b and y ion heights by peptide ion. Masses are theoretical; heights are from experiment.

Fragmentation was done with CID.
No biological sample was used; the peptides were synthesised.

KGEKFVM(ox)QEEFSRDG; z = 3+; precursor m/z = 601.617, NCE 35
    315.1663=4 = b3
    345.2027=2 = b6++
    347.1674=4 = y3
    355.6588=2 = y6++
    418.7204=6 = b7++
    434.1994=15 = y4
    443.2613=6 = b4
    482.7497=4 = b8++
    484.2094=4 = y8++
    547.2710=14 = b9++
    557.7271=10 = y9++
    581.2678=35 = y5
    590.3297=48 = b5
    611.7922=5 = b10++
    685.3265=5 = b11++
    689.3981=7 = b6
    710.3104=40 = y6
    728.8425=3 = b12++
    744.8430=8 = y12++
    806.8931=3 = b13++
    809.3643=7 = y13++
    836.4335=5 = b7
    837.8751=100 = y14++
    839.3530=21 = y7
    864.4065=2 = b14++
    964.4921=3 = b8
    967.4116=12 = y8
    1114.4470=2 = y9

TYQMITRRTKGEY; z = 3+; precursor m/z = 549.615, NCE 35
    182.0812=6 = y1
    265.1183=6 = b2
    393.1768=1 = b3
    447.7287=3 = b7++
    455.2487=19 = y7++
    496.2402=26 = y4
    505.7725=13 = y8++
    524.2173=7 = b4
    562.3146=7 = y9++
    627.8348=23 = y10++
    637.3014=12 = b5
    640.3506=12 = b10++
    668.8613=14 = b11++
    691.8641=100 = y11++
    733.3826=62 = b12++
    738.3491=1 = b6
    773.3958=29 = y12++

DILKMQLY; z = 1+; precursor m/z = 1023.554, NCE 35
    342.2024=6 = b3
    470.2973=8 = b4
    554.2643=2 = y4
    601.3378=30 = b5
    682.3593=23 = y5
    729.3964=36 = b6
    795.4433=16 = y6
    842.4804=100 = b7
    908.5274=10 = y7

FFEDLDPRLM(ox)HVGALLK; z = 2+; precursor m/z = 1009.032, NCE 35
    295.1441=1 = b2
    373.2809=2 = y3
    424.1867=3 = b3
    444.3181=1 = y4
    501.3395=4 = y5
    510.7429=1 = b8++
    539.2136=6 = b4
    600.4079=2 = y6
    625.8737=67 = y11++
    652.2977=6 = b5
    683.3872=2 = y12++
    709.3321=3 = b11++
    737.4669=2 = y7
    739.9292=8 = y13++
    758.8663=2 = b12++
    767.3246=48 = b6
    787.3770=2 = b13++
    797.4427=6 = y14++
    822.8956=8 = b14++
    861.9640=3 = y15++
    864.3774=3 = b7
    879.4376=28 = b15++
    884.5023=3 = y8
    935.9797=35 = b16++
    997.5863=4 = y9
    1020.4785=2 = b8
    1133.5626=2 = b9
    1153.6874=2 = y10
    1250.7402=100 = y11
    1280.5980=3 = b10
    1365.7671=2 = y12
    1417.6569=2 = b11
    1516.7253=4 = b12
    1573.7468=2 = b13
    1644.7839=2 = b14
    1757.8679=1 = b15

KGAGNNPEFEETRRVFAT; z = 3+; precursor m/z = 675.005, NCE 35
    425.7483=5 = y7++
    428.2252=1 = b5
    490.2696=4 = y8++
    542.2681=4 = b6
    554.7909=1 = y9++
    587.2622=2 = b11++
    593.3406=3 = y5
    628.3251=11 = y10++
    637.7860=3 = b12++
    639.3209=5 = b7
    692.8464=2 = y11++
    741.3728=16 = y12++
    768.3635=4 = b8
    793.8871=1 = b14++
    798.3943=6 = y13++
    843.4213=1 = b15++
    850.4894=2 = y7
    855.4157=5 = y14++
    883.9265=15 = y15++
    915.4319=1 = b9
    916.9556=12 = b16++
    919.4450=18 = y16++
    947.9557=100 = y17++
    952.4741=4 = b17++
    1173.5171=1 = b11

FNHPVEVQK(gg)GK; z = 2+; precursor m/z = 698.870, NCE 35
    262.1186=1 = b2
    399.1775=32 = b3
    446.2722=5 = y3
    499.7851=11 = y8++
    568.3146=66 = y9++
    574.3307=6 = y4
    595.2987=4 = b5
    597.3067=2 = b9++
    625.3360=6 = y10++
    673.3992=12 = y5
    724.3413=5 = b6
    802.4418=9 = y6
    823.4097=5 = b7
    901.5101=8 = y7
    951.4683=3 = b8
    998.5629=100 = y8
    1135.6218=3 = y9
    1193.6062=4 = b9
    1250.6277=1 = b10

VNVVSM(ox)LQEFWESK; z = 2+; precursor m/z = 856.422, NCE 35
    313.1870=10 = b3
    363.1874=12 = y3
    412.2554=15 = b4
    477.2218=2 = y7++
    499.2875=12 = b5
    533.7639=10 = y8++
    549.2667=25 = y4
    646.3229=12 = b6
    650.7975=10 = y10++
    696.3351=22 = y5
    700.3317=8 = y11++
    749.8660=22 = y12++
    759.4069=15 = b7
    806.8875=25 = y13++
    825.3777=100 = y6
    887.4655=15 = b8
    953.4363=25 = y7
    1016.5081=22 = b9
    1066.5204=30 = y8
    1163.5765=25 = b10
    1213.5558=12 = y9
    1300.5878=80 = y10
    1349.6559=18 = b11
    1399.6562=25 = y11
    1478.6985=12 = b12
    1498.7246=5 = y12
    1565.7305=12 = b13

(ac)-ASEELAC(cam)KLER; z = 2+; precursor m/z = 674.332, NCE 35
    201.0870=1 = b2
    304.1616=13 = y2
    330.1296=12 = b3
    353.1892=4 = y5++
    388.7078=2 = y6++
    417.2456=20 = y3
    445.2498=16 = y7++
    459.1722=46 = b4
    509.7711=25 = y8++
    545.3406=25 = y4
    572.2562=21 = b5
    574.2924=18 = y9++
    587.2764=1 = b10++
    617.8085=64 = y10++
    643.2933=17 = b6
    705.3712=60 = y5
    776.4083=100 = y6
    803.3240=2 = b7
    889.4924=54 = y7
    931.4189=1 = b8
    1018.5350=26 = y8
    1044.5031=9 = b9
    1147.5776=5 = y9
    1173.5457=13 = b10
    1234.6096=1 = y10

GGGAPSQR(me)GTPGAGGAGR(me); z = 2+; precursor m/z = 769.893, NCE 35
    243.1088=4 = b4
    246.1561=1 = y2
    317.1932=1 = y3
    340.1616=4 = b5
    374.2146=4 = y4
    427.1936=18 = b6
    431.2361=8 = y5
    490.7491=2 = b11++
    492.7703=3 = y11++
    502.2732=8 = y6
    519.2598=4 = b12++
    555.2521=9 = b7
    556.7996=7 = y12++
    559.2947=7 = y7
    583.2891=9 = b14++
    600.3156=4 = y13++
    611.7998=13 = b15++
    647.3184=10 = b16++
    648.8420=27 = y14++
    656.3475=100 = y8
    675.8291=11 = b17++
    684.3605=10 = y15++
    712.8713=20 = y16++
    725.3689=36 = b8
    741.3820=62 = y17++
    757.3951=12 = y9
    782.3904=5 = b9
    814.4166=99 = y10
    883.4380=48 = b10
    980.4908=5 = b11
    984.5333=2 = y11
    1037.5123=10 = b12
    1108.5494=19 = b13
    1165.5708=14 = b14
    1222.5923=15 = b15
    1293.6294=6 = b16
    1350.6509=33 = b17
    1367.7139=11 = y15

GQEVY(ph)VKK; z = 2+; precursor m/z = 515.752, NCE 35
    147.1128=3 = y1
    186.0873=51 = b2
    275.2078=12 = y2
    315.1299=48 = b3
    358.6908=9 = y5++
    374.2762=24 = y3
    414.1983=88 = b4
    423.2121=82 = y6++
    442.6993=20 = b7++
    487.2414=23 = y7++
    617.3058=95 = y4
    657.2280=8 = b5
    716.3743=100 = y5
    756.2964=11 = b6
    845.4169=73 = y6
    884.3914=13 = b7

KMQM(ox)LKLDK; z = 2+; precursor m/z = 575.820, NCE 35
    260.1427=12 = b2
    262.1397=32 = y2
    324.6640=88 = b5++
    375.2238=96 = y3
    388.7115=10 = b6++
    445.2535=15 = b7++
    446.2520=9 = y7++
    502.7670=2 = b8++
    503.3188=8 = y4
    511.7723=7 = y8++
    535.2367=3 = b4
    616.4028=17 = y5
    648.3207=5 = b5
    763.4382=4 = y6
    776.4157=100 = b6
    889.4998=79 = b7
    891.4968=34 = y7
    1004.5267=20 = b8
    1022.5373=5 = y8

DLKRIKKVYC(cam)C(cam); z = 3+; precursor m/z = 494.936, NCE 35
    179.0485=33 = y1
    229.1183=3 = b2
    339.0791=14 = y2
    377.7503=6 = b6++
    441.7978=28 = b7++
    502.1425=6 = y3
    513.3143=6 = b4
    563.7966=17 = y8++
    572.8637=22 = b9++
    601.2109=8 = y4
    626.3984=3 = b5
    627.8441=67 = y9++
    652.8790=100 = b10++
    684.3862=6 = y10++
    729.3058=8 = y5
    754.4934=8 = b6

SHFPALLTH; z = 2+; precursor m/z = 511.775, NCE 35
    156.0768=12 = y1
    225.0982=64 = b2
    235.1133=2 = b4++
    257.1244=8 = y2
    326.1949=1 = y6++
    370.2085=6 = y3
    372.1666=84 = b3
    399.7291=7 = y7++
    434.2398=4 = b8++
    468.2585=17 = y8++
    469.2194=3 = b4
    483.2926=6 = y4
    540.2565=2 = b5
    554.3297=3 = y5
    651.3824=100 = y6
    653.3406=5 = b6
    766.4246=10 = b7
    798.4509=76 = y7
    867.4723=15 = b8

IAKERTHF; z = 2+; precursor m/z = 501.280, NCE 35
    166.0863=4 = y1
    185.1284=3 = b2
    299.6872=1 = b5++
    303.1452=6 = y2
    313.2234=4 = b3
    345.1719=1 = y5++
    404.1928=4 = y3
    409.2194=65 = y6++
    418.7405=100 = b7++
    442.2660=13 = b4
    444.7379=55 = y7++
    560.2939=17 = y4
    598.3671=4 = b5
    689.3365=31 = y5
    699.4148=6 = b6
    817.4315=25 = y6
    836.4737=8 = b7
    888.4686=3 = y7